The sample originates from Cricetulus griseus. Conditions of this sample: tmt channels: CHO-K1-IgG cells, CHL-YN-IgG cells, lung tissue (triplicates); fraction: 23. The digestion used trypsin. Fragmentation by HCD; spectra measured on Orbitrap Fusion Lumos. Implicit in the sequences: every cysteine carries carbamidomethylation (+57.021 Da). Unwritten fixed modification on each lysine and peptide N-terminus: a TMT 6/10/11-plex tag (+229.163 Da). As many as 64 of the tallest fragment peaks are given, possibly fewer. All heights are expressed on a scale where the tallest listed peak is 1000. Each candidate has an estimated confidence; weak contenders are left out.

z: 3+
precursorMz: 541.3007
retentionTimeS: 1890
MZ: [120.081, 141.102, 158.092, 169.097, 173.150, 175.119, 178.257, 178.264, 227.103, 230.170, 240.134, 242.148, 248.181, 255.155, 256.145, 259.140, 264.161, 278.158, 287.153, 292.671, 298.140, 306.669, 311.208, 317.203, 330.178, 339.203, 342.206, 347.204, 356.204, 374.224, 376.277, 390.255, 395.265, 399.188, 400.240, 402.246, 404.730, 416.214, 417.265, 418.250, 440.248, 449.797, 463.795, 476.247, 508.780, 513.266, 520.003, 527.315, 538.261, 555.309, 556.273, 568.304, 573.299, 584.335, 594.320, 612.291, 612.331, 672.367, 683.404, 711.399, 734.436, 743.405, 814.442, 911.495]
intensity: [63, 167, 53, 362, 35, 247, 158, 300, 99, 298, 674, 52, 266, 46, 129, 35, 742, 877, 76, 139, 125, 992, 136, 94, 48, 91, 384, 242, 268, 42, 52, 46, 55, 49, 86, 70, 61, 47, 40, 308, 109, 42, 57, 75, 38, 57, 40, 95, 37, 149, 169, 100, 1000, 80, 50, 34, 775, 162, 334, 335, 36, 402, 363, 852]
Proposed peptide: STHGVPAAVPEATR, 99%
Theoretical neutral mass: 1620.8787 Da
Error: +1.0 ppm
Intensity explained: 77%
Interpreted peaks:
int(PA-28): 141.102
y1-17: 158.092
int(PA): 169.097
y1: 175.119
int(PE): 227.103
intact tag: 230.170
int(PAA): 240.134
int(AAV): 242.148
y2-17: 259.140
b3^2: 278.158
y5^2: 287.153
int(PEA): 298.140
b4^2: 306.669
b1: 317.203
y3-17: 330.178
int(VPAA): 339.203
y3: 347.204
b5^2: 356.204
a2: 390.255
int(PEAT): 399.188
b2-18: 400.240
b6^2: 404.730
b2: 418.250
b7^2: 440.248
y4: 476.247
a3: 527.315
b3: 555.309
y5-17: 556.273
y5: 573.299
a4: 584.335
b4-18: 594.320
b4: 612.331
y6: 672.367
a5: 683.404
b5: 711.399
y7: 743.405
y8: 814.442
y9: 911.495